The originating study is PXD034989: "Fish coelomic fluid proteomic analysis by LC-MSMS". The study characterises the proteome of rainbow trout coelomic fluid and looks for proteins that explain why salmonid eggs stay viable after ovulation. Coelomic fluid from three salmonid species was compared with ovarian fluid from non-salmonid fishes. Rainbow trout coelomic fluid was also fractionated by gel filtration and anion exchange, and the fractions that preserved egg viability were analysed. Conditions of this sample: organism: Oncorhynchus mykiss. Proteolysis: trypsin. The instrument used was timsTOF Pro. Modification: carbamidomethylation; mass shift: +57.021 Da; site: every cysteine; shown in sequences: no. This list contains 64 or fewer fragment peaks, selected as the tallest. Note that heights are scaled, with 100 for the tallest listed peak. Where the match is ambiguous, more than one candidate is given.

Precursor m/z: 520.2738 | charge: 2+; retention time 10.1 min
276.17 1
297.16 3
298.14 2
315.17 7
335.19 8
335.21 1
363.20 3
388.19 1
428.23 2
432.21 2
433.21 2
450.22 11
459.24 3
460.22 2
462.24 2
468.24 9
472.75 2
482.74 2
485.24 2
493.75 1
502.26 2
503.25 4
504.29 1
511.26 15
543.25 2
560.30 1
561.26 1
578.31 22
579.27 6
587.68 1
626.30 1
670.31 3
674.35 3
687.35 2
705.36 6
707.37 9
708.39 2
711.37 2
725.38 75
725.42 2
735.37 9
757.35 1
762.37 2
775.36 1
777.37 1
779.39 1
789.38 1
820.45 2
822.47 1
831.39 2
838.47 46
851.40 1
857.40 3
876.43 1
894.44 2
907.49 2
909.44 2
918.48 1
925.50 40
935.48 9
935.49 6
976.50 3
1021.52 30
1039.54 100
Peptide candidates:
#1 NSLFKDSTK: 99%
Formula: C45H74N12O16; Monoisotopic mass: 1038.5346 Da; Precursor error: -1.5 ppm; Cleavages seen: 6 of 8; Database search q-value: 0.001; Measured neutral mass: 1038.533 Da; Order not shown by the fragments: S7-K9
Fragment ions: b3-H2O = 297.16, b3-NH3 = 298.14, b3 = 315.17, y3 = 335.19, y6 2+ = 363.20, b7-NH3 2+ = 388.19, y4-H2O = 432.21, y4 = 450.22, b4 = 462.24, p-H2O 2+ = 511.26, y5-H2O = 560.30, y5 = 578.31, b6-H2O = 687.35, b6 = 705.36, y6-H2O = 707.37, y6 = 725.38, b7-NH3 = 775.36, y7-H2O = 820.45, y7 = 838.47, y8-H2O = 907.49, y8 = 925.50, p = 1039.54